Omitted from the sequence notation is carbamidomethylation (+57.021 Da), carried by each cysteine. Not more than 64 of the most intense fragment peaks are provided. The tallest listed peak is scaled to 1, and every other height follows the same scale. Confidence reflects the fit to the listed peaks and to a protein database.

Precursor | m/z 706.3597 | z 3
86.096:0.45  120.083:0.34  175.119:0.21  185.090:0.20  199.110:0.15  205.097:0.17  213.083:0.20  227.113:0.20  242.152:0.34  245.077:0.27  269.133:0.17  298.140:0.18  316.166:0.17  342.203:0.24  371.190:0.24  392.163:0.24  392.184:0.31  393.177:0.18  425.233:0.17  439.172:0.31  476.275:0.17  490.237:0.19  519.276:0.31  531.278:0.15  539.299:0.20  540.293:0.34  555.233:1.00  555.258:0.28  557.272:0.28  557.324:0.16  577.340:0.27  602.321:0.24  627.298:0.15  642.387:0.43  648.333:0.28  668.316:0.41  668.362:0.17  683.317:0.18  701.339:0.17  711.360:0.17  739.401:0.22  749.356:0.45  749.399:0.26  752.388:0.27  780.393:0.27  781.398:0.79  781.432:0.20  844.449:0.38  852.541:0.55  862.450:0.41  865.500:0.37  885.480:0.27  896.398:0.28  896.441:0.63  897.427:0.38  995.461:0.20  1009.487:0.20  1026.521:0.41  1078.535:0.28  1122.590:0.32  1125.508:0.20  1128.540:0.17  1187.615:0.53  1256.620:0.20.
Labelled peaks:
86.096  immonium L/I
175.119  y1
242.152  b2
342.203  internal LID
371.190  b3
555.233  y4
668.316  y5
781.398  y6
896.441  y7
995.461  b9
1122.590  y9
Assignment: LQESVPDPELIDLIYCGR
Probability correct: 90%
Mods: only the fixed ones
Elemental formula: C93H149N23O31S
Theoretical neutral mass: 2116.0511 Da
Mass error: +2.9 ppm
Cleavages seen: 8 of 17
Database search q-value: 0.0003
Source protein: Ubiquitin-like protein 7 (UBL7, Q96S82)
Position in protein: 51-68
Stretches of unproven order: L1-Q2, S4-E9, Y15-G17

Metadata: The sample was prepared from Homo sapiens. Sample conditions: material: induced pluripotent stem cells; strain: 32R1-P32. Enzymatic digestion was performed using trypsin. Mass spectrometer used: TripleTOF 5600.